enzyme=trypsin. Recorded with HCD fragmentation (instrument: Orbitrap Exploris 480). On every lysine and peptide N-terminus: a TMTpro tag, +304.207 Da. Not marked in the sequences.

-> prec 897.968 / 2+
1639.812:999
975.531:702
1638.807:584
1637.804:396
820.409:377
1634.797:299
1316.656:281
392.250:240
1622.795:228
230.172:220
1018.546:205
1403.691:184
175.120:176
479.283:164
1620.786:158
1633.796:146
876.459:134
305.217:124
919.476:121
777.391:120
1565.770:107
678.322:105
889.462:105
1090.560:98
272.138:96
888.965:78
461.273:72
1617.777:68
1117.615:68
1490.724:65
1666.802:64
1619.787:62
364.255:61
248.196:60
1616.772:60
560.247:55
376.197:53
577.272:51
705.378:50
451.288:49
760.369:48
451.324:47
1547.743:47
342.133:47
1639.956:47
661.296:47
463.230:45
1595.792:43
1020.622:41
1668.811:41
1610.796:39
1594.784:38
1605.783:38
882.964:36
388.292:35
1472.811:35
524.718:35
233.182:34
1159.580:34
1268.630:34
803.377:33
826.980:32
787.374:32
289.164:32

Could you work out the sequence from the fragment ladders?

At charge 2+, a precursor m/z of 897.968 gives a neutral mass of 1793.921 Da.

y ladder as read from the C-terminus, with water plus a proton (19.018) as the base:
y1 175.120: +156.102 = R
y2 289.164: +114.044 = N
y3 376.197: +87.033 = S
y4 463.230: +87.033 = S
y5 577.272: +114.042 = N
y6 678.322: +101.050 = T
y7 777.391: +99.069 = V
y8 876.459: +99.068 = V
y9 975.531: +99.072 = V
y10 1090.560: +115.029 = D
y12 1316.656: +226.096 = a gap that may be E + P (this step gives no order)
y13 1403.691: +87.035 = S
MH+ exceeds the last y ion by 391.24, corresponding to S with the terminal +304.21

b series (read from the N-terminus; start 1.007, a proton):
b1 392.250: +391.243 = S with the terminal +304.21
b2 479.283: +87.033 = S
b4 705.378: +226.095 = a gap that may be E + P (this step gives no order)
b5 820.409: +115.031 = D
b6 919.476: +99.067 = V
b7 1018.546: +99.070 = V
b8 1117.615: +99.069 = V

These steps get as far as SS[226.095 Da]DVVVTNSSNR, leaving the gaps open.

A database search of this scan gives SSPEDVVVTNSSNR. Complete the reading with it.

- PE: calculated 226.095, observed 226.095
The whole peptide comes to 1793.908 Da, against 1793.921 measured.

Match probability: 99%
Identified fragments: y9 (975.531), b5 (820.409), y12 (1316.656), b1 (392.250), b7 (1018.546), y13 (1403.691), y1 (175.120), b2 (479.283), y8 (876.459), intact tag (305.217), b6 (919.476), y7 (777.391), y6 (678.322), precursor-17^2 (889.462), y10 (1090.560), y2-17 (272.138), precursor-18^2 (888.965), b2-18 (461.273), b8 (1117.615), a1 (364.255), y5-17 (560.247), y3 (376.197), y5 (577.272), b4 (705.378), a2 (451.288), y7-17 (760.369), internal PED (342.133), y6-17 (661.296), y4 (463.230), y2 (289.164)